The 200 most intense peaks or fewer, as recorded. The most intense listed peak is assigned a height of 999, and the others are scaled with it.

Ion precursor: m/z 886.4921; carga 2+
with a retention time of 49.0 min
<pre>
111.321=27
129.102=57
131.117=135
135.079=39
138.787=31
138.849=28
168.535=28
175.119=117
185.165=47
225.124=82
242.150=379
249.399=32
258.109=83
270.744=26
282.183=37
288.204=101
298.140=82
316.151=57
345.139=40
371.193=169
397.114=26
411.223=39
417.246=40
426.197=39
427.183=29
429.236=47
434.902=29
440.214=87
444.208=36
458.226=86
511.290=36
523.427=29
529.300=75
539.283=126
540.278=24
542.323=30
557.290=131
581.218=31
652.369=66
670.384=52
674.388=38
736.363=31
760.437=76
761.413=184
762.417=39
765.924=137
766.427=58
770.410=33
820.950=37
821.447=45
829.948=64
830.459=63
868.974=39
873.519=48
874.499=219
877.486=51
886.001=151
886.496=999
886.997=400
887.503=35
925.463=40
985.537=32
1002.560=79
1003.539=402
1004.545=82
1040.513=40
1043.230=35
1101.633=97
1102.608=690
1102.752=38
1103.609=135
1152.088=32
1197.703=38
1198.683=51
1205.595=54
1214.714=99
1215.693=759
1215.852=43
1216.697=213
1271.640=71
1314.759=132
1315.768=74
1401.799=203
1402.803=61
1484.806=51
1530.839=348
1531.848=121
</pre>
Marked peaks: 175.119 [y1 +R]; 288.204 [y2 +I]; 417.246 [y3 +Q(deam)]; 674.388 [y5 +KE]; 761.413 [y6 +S]; 874.499 [y7 +I]; 1003.539 [y8 +E]; 1102.608 [y9 +V]; 1215.693 [y10 +I]; 1314.759 [y11 +V]; 1401.799 [y12 +S]; 1530.839 [y13 +E]; 765.924 [y13++]; 829.948 [y14++ +Q]; 242.150 [b2 +LQ]; 371.193 [b3 +E]; 458.226 [b4 +S]; 557.290 [b5 +V]; 670.384 [b6 +I]; 1484.806 [b13]; 429.236 [y7-NH3++]; 985.537 [y8-H2O]; 1197.703 [y10-H2O]; 1198.683 [y10-NH3]; 820.950 [y14-H2O++]; 821.447 [y14-NH3++]; 225.124 [b2-NH3]; 440.214 [b4-H2O]; 539.283 [b5-H2O]; 652.369 [b6-H2O]; 529.300 [a5]; 877.486 [precursor-H2O++]; 886.496 [precursor++]; 258.109 [int(QE)]; 298.140 [int(ESV-H2O)]; 316.151 [int(ESV)]; 345.139 [int(QES)]; 444.208 [int(QESV)]; 762.417 [y6 M+1]; 766.427 [y13++ M+1]; 886.997 [precursor++ M+1]; 887.503 [precursor++ M+2]; 1004.545 [y8 M+1]; 1103.609 [y9 M+1]; 1216.697 [y10 M+1]; 1315.768 [y11 M+1]; 1402.803 [y12 M+1]; 1531.848 [y13 M+1]
Plausible peptides:
- LQESVIVEISKEQ(deam)IR (confidence 99%)
Formula: C77H134N20O27
Matched intensity: 80%
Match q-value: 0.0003
Order not fixed by the main ion series: K11-E12

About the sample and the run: Sample details: organism: Glycine max; material: soybean protein isolate; extract: alkaline extraction, acid precipitation, soluble at pH 7.2, ultrafiltration 3 kDa. The proteins had been digested by trypsin. Measured on Orbitrap Exploris 480 (HCD).